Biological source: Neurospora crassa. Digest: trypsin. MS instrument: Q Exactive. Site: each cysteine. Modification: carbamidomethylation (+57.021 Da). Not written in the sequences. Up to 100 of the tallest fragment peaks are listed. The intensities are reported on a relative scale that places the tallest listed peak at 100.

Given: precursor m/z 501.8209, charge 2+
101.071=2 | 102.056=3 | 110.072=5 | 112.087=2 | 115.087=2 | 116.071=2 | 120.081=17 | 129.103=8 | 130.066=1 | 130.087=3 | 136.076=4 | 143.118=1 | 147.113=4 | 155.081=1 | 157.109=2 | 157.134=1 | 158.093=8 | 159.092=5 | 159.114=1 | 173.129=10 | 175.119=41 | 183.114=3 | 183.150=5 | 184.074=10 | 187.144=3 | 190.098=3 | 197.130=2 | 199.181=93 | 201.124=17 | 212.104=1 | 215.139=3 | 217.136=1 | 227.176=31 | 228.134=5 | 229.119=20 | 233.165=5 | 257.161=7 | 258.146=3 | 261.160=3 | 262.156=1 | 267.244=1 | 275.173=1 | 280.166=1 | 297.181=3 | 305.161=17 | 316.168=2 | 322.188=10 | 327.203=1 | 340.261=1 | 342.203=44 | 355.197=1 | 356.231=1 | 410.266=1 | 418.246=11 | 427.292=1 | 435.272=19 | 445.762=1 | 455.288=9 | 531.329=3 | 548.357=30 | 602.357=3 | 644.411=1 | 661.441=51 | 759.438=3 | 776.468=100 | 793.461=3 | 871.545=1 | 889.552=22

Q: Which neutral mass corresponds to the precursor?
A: A neutral mass of 1001.627 Da follows from (m/z − 1.00728) × 2.

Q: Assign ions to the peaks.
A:
- y1, 175.119
- y2, 322.188
- y3, 435.272
- y4, 548.357
- y5, 661.441
- y6, 776.468
- y7, 889.552
- b2, 227.176
- b3, 342.203
- b4, 455.288
- y1-H2O, 157.109
- y1-NH3, 158.093
- y2-NH3, 305.161
- y3-NH3, 418.246
- y4-NH3, 531.329
- y5-NH3, 644.411
- y6-NH3, 759.438
- y7-H2O, 871.545
- a2, 199.181
- a4, 427.292
- int. LD-CO, 201.124
- int. LD, 229.119
- int. LF-CO, 233.165
- int. LF, 261.160
- int. LLL, 340.261
- immonium R-NH3, 112.087
- immonium F, 120.081

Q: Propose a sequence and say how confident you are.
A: LLDLLLFR - 0.99

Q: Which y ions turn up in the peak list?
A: y1, y2, y3, y4, y5, y6 and y7.

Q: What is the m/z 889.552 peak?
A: m/z 889.552 is identified as y7, representing the last 7 residues (LDLLLFR), charge 1+.

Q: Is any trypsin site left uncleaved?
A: The peptide contains none.

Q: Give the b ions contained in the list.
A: b2, b3 and b4.